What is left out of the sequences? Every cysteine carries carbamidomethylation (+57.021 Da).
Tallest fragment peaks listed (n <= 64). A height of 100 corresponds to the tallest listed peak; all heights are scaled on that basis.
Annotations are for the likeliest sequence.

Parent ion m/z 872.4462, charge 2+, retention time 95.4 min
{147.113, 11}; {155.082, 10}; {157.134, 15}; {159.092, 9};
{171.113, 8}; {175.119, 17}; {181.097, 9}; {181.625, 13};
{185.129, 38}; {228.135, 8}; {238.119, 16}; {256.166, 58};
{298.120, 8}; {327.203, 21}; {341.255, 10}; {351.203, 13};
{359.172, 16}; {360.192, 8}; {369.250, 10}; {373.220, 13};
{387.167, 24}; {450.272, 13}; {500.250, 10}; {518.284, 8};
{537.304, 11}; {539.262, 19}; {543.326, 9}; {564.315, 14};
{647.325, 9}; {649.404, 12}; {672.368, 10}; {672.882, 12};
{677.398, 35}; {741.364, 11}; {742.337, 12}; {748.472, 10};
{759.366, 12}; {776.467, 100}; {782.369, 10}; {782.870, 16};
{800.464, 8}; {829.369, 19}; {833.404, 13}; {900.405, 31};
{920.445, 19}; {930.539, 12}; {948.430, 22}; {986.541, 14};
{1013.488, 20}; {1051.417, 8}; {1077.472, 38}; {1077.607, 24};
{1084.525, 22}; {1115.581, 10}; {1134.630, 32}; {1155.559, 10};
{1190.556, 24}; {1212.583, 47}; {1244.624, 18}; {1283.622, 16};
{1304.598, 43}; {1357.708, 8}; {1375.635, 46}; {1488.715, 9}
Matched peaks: [(147.11, "y1 +K"), (518.28, "y4 +ELE"), (647.33, "y5 +E"), (833.40, "y6 +W"), (948.43, "y7 +D"), (1077.47, "y8 +E"), (1190.56, "y9 +L"), (1304.60, "y10 +N"), (1375.64, "y11 +A"), (1488.72, "y12 +L"), (185.13, "b2 +LA"), (256.17, "b3 +A"), (369.25, "b4 +L"), (537.30, "b6-17"), (649.40, "b7-18"), (157.13, "a2"), (341.26, "a4"), (327.20, "int. AALA"), (159.09, "Imm-W")]
Peptide: LAALANLEDWEELEK (confidence 0.99)
Molecular formula: C78H122N18O27; Precursor mass error: +3.0 ppm; Protein: Vacuolar protein sorting-associated protein 16 homolog (Vps16, G3H445); Species: Cricetulus griseus; Precursor neutral mass: 1742.878 Da; Order not shown by the fragments: L1-A2, E12-E14

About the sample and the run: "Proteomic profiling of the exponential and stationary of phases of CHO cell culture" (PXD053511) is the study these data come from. Biological source: Cricetulus griseus. Experimental condition: strain: CHO-K1GS (non-antibody producing); material: cell pellet; medium: CD FortiCHO with 4 mM L-glutamine; treatment: cycloheximide before harvest; dose: 100 µg/ml for 5 min; time: 96 h (exponential phase). The proteins had been digested by trypsin. Run on Orbitrap Eclipse, fragmented with HCD.